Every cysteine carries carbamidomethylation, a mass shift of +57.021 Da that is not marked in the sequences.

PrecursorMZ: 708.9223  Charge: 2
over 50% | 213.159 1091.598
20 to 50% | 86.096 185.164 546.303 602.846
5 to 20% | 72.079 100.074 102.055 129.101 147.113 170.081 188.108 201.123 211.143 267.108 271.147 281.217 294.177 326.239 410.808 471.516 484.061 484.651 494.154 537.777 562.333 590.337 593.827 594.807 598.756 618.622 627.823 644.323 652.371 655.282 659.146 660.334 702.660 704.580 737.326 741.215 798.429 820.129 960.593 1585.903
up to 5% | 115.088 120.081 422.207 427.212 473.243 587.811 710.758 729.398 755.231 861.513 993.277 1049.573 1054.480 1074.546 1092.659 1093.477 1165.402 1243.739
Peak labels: y1 (147.113), y2 (294.177), y9 (1091.598), y9 2+ (546.303), y10 2+ (602.846), y11 2+ (652.371), b2 (213.159), b3 (326.239), b9 (960.593), b10 2+ (562.333), y1-H2O (129.101), a2 (185.164), internal-IP (211.143), imm(V) (72.079), imm(L/I) (86.096), imm(F) (120.081)
Leading candidate: IVIPANRPVYFK (confidence 0.99)
Modified residues: none
Elemental formula: C69H109N17O15
Error: +0.8 ppm
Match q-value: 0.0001
From protein: cytochrome-c oxidase (coxB, I3R3B9)
Residues: 148-159
Neutral mass: 1415.830 Da
Stretches of unproven order: P4-V9

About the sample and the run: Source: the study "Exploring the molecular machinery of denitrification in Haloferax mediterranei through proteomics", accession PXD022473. The origin of the sample is Haloferax mediterranei ATCC 33500. The enzyme used for digestion was trypsin. Fragmentation: CID.